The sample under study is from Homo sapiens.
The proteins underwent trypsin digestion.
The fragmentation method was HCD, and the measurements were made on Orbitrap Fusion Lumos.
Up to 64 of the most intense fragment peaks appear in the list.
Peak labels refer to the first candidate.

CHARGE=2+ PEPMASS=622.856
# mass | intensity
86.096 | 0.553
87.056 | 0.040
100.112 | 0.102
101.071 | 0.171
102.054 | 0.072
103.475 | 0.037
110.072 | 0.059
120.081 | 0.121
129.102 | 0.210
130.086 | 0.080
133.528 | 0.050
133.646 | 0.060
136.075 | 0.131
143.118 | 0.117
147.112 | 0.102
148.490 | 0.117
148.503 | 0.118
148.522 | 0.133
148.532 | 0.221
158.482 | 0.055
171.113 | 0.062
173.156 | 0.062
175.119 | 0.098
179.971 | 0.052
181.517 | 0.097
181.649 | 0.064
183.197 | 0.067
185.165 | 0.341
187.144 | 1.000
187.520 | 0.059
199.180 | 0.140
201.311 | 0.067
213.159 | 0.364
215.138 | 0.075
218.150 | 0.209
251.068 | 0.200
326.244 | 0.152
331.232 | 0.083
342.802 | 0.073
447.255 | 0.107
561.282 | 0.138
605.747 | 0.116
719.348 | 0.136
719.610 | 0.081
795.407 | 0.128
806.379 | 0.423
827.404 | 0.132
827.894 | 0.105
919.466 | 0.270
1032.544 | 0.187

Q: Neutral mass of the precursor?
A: First m/z − 1.00728, then × 2: 1243.697 Da.

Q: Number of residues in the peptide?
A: Peptide length = 12 residues.

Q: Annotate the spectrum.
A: 86.096 (immonium L/I); 806.379 (y8); 213.159 (b2); 185.165 (a2); 919.466 (y9); 1032.544 (y10); 326.244 (b3); 561.282 (y5); 719.348 (y7); 175.119 (y1)

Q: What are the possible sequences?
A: VILLSGTPAMSR
Probability correct: 99%
Runners-up: n/a

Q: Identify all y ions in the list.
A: y1, y5, y7, y8, y9 and y10.

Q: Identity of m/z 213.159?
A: What appears at m/z 213.159 is b2, namely the first 2 residues (VI), charge 1+.

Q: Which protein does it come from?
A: SWI/SNF-related matrix-associated actin-dependent regulator of chromatin subfamily A-like protein 1 (SMARCAL1, Q9NZC9), residues 575 to 586.